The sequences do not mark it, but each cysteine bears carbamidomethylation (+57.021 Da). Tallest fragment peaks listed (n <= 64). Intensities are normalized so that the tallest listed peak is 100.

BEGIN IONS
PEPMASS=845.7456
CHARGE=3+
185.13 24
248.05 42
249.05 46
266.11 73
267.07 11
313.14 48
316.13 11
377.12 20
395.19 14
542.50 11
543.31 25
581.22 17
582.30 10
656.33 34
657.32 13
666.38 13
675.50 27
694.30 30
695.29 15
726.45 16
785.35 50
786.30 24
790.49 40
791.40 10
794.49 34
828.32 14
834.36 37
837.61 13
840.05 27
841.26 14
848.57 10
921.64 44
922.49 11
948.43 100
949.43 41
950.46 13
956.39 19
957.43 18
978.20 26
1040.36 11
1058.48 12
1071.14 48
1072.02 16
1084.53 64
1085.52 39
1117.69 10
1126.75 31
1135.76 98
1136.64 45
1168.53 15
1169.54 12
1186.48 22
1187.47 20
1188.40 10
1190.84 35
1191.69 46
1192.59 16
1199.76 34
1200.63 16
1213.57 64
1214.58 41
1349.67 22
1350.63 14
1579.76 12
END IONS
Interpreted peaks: y1+ at 185.13, y2+ at 313.14, y4+ at 543.31, y5+ at 656.33, y6+ at 785.35, y7+ at 948.43, y8+ at 1084.53, y9+ at 1213.57, y10+ at 1349.67, y10++ at 675.50, y12+ at 1579.76, y12++ at 790.49, y14++ at 921.64, y15++ at 978.20, y17++ at 1071.14, y18++ at 1135.76, y19++ at 1199.76, b2+ at 266.11, b3+ at 395.19, b5+ at 581.22, b6+ at 694.30, b8+ at 956.39, b10+ at 1186.48, b12++ at 726.45, b13++ at 794.49, b2-H2O+ at 248.05, b2-NH3+ at 249.05, b3-H2O+ at 377.12, b9-NH3+ at 1040.36, y10-H2O++ or a6+ at 666.38, p-H2O+++ at 840.05, y5+ 13C at 657.32, b6+ 13C at 695.29, y6+ 13C at 786.30, y7+ 13C at 949.43, y8+ 13C at 1085.52, b10+ 13C at 1187.47, y9+ 13C at 1214.58, y10+ 13C at 1350.63
Sequence: HQEGEIFDTEK(+8.01)EK(+8.01)YEITEQR(+10.01)
Chance of being right: 0.99
Explained intensity: 75% | Source protein: Large ribosomal subunit protein eL6 (RPL6, Q02878) | Residues: 227-246

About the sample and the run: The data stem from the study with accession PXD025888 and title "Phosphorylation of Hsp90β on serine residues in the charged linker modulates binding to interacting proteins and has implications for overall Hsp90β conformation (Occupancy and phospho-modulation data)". In terms of species, the sample is from Homo sapiens. The data come from Orbitrap Fusion. Fragments were measured at unit resolution, so match them within 0.5 m/z.